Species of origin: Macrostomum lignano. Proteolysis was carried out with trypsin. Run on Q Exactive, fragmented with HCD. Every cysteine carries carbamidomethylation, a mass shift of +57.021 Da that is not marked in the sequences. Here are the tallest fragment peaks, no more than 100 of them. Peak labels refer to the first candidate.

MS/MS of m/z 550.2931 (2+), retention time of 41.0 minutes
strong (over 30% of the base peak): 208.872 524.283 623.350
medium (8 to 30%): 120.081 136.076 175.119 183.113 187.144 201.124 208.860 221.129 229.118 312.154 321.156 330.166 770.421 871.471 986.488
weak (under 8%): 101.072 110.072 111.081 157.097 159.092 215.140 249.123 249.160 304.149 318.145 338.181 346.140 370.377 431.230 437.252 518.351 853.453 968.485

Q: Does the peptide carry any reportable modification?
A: No reportable modification.

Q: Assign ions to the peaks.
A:
175.119: y1
338.181: y2
437.252: y3
524.283: y4
623.350: y5
770.421: y6
871.471: y7
986.488: y8
229.118: b2
330.166: b3
321.156: y2-NH3
853.453: y7-H2O
968.485: y8-H2O
312.154: b3-H2O
201.124: a2
221.129: int(TF-CO)
249.123: int(TF)
120.081: imm(F)
136.076: imm(Y)

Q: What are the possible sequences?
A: LDTFVSVYR (very high)

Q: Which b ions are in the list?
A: b2 and b3.

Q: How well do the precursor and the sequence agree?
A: The m/z should be 550.2928 in theory, so the error is +0.6 ppm.

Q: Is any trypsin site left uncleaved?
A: No, none.